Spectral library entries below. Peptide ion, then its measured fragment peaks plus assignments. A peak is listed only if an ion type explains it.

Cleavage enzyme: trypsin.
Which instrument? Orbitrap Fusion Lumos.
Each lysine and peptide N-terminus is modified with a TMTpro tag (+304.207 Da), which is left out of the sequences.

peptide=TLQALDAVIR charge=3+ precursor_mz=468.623
1) [757.456, 50] <y7>
2) [718.441, 55] <b4>
3) [686.419, 36] <y6>
4) [647.407, 81] <b3>
5) [573.335, 100] <y5>
6) [519.345, 84] <b2>
7) [458.309, 71] <y4>
8) [406.262, 85] <b1>
9) [387.271, 18] <y3>
10) [305.214, 33] <tag ion>
11) [288.203, 14] <y2>
12) [271.175, 14] <y2-NH3>
13) [175.119, 32] <y1>
Confidence in the match: 99%

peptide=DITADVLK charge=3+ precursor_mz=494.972
1) [919.503, 10] <b6>
2) [891.513, 2] <a6>
3) [820.435, 100] <b5>
4) [802.423, 1] <b5-H2O>
5) [778.498, 4] <y4>
6) [705.409, 10] <b4>
7) [687.399, 2] <b4-H2O>
8) [677.412, 1] <a4>
9) [663.470, 5] <y3>
10) [634.371, 23] <b3>
11) [616.361, 22] <b3-H2O>
12) [606.377, 1] <a3>
13) [564.403, 64] <y2>
14) [533.324, 34] <b2>
15) [505.330, 4] <a2>
16) [451.319, 85] <y1>
17) [420.240, 26] <b1>
18) [305.213, 4] <tag ion>
19) [288.118, 5] <int TAD>
20) [286.139, 1] <int ADV>
21) [282.705, 4] <y2(2+)>
22) [215.102, 1] <int DV>
23) [187.107, 5] <int DV-CO>
24) [187.071, 2] <int AD>
Confidence in the match: 99%

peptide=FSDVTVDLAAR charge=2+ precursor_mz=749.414
1) [1068.551, 25] <b7>
2) [1046.541, 17] <y10>
3) [854.461, 10] <b5>
4) [844.484, 36] <y8>
5) [753.405, 17] <b4>
6) [745.415, 12] <y7>
7) [740.395, 10] <precursor-H2O(2+)>
8) [654.339, 19] <b3>
9) [452.279, 16] <b1>
10) [430.276, 100] <y4>
11) [305.213, 10] <tag ion>
12) [175.118, 19] <y1>
Confidence in the match: 99%

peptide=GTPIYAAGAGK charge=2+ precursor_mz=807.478
1) [1163.629, 100] <b10>
2) [1151.680, 36] <y9>
3) [1106.613, 12] <b9>
4) [1035.580, 10] <b8>
5) [978.560, 26] <b7>
6) [941.538, 19] <y7>
7) [907.518, 28] <b6>
8) [836.483, 31] <b5>
9) [798.961, 43] <precursor-NH3(2+)>
10) [798.471, 47] <precursor-H2O(2+)>
11) [778.472, 31] <y6>
12) [707.440, 28] <y5>
13) [673.420, 37] <b4>
14) [645.424, 19] <a4>
15) [636.399, 44] <y4>
16) [508.342, 34] <y2>
17) [463.283, 66] <b2>
18) [451.323, 64] <y1>
19) [435.288, 16] <a2>
20) [362.236, 26] <b1>
Confidence in the match: 99%